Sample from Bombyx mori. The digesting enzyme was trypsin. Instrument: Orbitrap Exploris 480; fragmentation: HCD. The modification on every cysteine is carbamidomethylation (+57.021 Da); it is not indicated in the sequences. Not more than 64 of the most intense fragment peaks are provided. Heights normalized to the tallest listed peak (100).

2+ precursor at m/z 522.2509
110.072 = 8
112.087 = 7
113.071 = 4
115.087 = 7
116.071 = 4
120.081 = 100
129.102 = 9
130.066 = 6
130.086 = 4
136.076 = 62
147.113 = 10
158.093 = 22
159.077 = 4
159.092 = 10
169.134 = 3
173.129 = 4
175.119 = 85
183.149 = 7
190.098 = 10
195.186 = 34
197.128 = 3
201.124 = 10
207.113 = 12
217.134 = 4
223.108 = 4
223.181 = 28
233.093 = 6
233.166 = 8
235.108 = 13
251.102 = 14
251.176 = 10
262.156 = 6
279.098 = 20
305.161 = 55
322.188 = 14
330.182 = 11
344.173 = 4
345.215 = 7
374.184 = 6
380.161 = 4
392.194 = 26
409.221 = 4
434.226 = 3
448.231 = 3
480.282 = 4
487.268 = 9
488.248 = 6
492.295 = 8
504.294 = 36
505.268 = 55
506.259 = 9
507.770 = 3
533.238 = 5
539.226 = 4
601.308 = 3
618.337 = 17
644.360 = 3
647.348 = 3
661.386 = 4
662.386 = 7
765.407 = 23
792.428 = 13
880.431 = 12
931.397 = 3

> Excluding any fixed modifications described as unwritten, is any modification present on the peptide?
No modifications to list.

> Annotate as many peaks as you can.
112.087 → imm. R-NH3
120.081 → imm. F
136.076 → imm. Y
158.093 → y1-NH3
159.092 → imm. W
175.119 → y1
251.102 → a2
279.098 → b2
344.173 → y2-NH3
448.231 → y3
601.308 → y5-NH3
618.337 → y5
765.407 → y6
880.431 → y7

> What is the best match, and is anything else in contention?
YDFLGSWR - near certain, 99%